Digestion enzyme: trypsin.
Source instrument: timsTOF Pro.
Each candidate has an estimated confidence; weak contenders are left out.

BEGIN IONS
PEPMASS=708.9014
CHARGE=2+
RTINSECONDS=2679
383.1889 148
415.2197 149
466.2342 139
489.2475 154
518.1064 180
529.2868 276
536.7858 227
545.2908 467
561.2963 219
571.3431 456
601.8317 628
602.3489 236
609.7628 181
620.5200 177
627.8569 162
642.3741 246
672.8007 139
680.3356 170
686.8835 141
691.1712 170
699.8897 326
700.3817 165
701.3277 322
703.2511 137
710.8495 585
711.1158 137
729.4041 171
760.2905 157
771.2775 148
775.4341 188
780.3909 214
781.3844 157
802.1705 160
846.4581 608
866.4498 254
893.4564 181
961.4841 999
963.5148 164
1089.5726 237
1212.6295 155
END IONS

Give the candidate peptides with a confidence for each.
1) TILKDATLTGLDR	0.99

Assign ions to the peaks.
415.2197 -> y(8)-NH3²⁺, 536.7858 -> y(10)-NH3²⁺, 545.2908 -> y(10)²⁺, 561.2963 -> y(5), 571.3431 -> b(5), 601.8317 -> y(11)²⁺, 642.3741 -> b(6), 699.8897 -> p-H2O²⁺, 700.3817 -> p-NH3²⁺, 775.4341 -> y(7), 846.4581 -> y(8), 961.4841 -> y(9), 1089.5726 -> y(10)